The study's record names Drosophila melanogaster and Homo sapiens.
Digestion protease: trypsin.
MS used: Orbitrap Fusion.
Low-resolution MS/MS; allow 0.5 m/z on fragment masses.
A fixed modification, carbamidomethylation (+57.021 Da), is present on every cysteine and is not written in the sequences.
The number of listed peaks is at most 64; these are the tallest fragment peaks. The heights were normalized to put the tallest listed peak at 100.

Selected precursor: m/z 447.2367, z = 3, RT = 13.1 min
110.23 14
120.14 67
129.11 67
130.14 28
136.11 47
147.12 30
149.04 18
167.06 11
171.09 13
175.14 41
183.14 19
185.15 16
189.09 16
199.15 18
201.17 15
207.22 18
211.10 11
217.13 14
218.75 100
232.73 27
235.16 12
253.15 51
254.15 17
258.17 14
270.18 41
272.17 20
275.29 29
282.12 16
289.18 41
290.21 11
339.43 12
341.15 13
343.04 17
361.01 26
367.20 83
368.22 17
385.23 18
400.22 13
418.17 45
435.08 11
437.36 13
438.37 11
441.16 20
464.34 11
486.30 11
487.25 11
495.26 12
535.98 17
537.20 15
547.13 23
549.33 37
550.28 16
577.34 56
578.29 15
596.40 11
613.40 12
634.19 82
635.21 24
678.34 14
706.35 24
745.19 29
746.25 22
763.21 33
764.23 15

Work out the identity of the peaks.
y1 +R at 175.14; y3 +EN at 418.17; y4 +E at 547.13; y5 +S at 634.19; y6 +E at 763.21; y9^2 +PPL at 535.98; b2 +IR at 270.18; b3 +P at 367.20; b4 +P at 464.34; b4^2 at 232.73; b5 +L at 577.34; b6 +E at 706.35; b2-NH3 at 253.15; y2 or b5^2 at 289.18; b3 13C at 368.22; b5 13C at 578.29; y5 13C at 635.21; y6 13C at 764.23

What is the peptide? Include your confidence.
IRPPLESEENR (secure, 99%)

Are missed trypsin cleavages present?
It has none.